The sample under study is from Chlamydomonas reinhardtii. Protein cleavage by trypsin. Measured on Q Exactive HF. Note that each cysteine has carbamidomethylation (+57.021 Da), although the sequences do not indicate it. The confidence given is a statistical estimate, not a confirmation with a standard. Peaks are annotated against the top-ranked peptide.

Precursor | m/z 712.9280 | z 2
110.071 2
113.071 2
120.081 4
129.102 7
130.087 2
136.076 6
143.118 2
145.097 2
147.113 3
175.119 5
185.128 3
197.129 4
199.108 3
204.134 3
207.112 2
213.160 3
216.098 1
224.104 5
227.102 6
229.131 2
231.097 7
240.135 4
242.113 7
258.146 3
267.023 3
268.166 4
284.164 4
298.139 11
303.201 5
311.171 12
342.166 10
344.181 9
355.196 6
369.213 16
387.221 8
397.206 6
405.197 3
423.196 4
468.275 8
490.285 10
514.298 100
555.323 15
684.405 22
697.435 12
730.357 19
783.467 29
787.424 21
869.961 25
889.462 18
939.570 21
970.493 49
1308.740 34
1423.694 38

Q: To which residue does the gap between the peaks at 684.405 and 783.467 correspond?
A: The step is 99.062; valine (V) has residue mass 99.068 and matches it.

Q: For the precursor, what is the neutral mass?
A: That works out to 1423.841 Da: (m/z − 1.00728) × 2.

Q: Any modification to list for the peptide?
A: Modifications to report: none.

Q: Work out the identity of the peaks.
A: 147.11 [y1]; 204.13 [y2]; 303.20 [y3]; 514.30 [y5]; 684.41 [y7]; 783.47 [y8]; 939.57 [y10]; 387.22 [b4]; 129.10 [y1-18]; 130.09 [y1-17]; 268.17 [b3-18]; 369.21 [b4-18]; 468.28 [b5-18]; 145.10 [a2]; 240.14 [internal TVG-18]; 258.15 [internal TVG]; 311.17 [internal PNV]

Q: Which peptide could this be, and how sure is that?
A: TAITVGVVGLPNVGK 99%

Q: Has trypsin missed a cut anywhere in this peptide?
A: No.

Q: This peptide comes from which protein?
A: CP-type G domain-containing protein (CHLRE_12g533050v5, A0A2K3D4Y7), residues 296 to 310.

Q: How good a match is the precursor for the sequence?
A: Calculated m/z 712.9272 implies an error of +1.1 ppm.